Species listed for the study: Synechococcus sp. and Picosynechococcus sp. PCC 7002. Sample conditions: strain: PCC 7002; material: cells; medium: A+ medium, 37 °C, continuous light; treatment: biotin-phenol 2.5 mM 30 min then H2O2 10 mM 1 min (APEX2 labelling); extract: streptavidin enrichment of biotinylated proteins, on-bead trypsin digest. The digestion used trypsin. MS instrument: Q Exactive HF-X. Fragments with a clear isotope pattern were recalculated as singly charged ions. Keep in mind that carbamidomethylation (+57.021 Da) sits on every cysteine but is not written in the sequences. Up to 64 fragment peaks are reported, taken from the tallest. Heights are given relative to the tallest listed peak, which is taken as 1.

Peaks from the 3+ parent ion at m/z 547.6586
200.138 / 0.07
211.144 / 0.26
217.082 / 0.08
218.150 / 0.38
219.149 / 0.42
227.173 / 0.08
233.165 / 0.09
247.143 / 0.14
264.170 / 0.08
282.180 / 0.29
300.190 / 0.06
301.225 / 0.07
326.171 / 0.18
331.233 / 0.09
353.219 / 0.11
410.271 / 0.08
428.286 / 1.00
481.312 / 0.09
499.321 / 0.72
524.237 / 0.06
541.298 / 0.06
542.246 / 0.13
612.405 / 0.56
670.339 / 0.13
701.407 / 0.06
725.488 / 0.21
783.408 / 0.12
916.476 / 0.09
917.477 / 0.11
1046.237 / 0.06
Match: FVKPLDSELIAPLAK [99%]
PTMs: none; Mass error: -0.6 ppm; Matched intensity: 82%; Cleavages seen: 7 of 14; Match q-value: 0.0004; Source protein: 1-deoxy-D-xylulose-5-phosphate synthase (dxs, B1XKC5); Position in protein: 541-555; Measured neutral mass: 1639.954 Da; Stretches of unproven order: F1-V2, K3-E8, A14-K15
Ion assignments: y2-H2O 200.138, internal PL 211.144, internal SE 217.082, y2 218.150, a2 219.149, internal LI 227.173, b2 247.143, internal IAP 282.180, internal PLD 326.171, y3 331.233, internal APLA 353.219, y4 428.286, y5 499.321, internal PLDSE 542.246, y6 612.405, y7 725.488, b8 916.476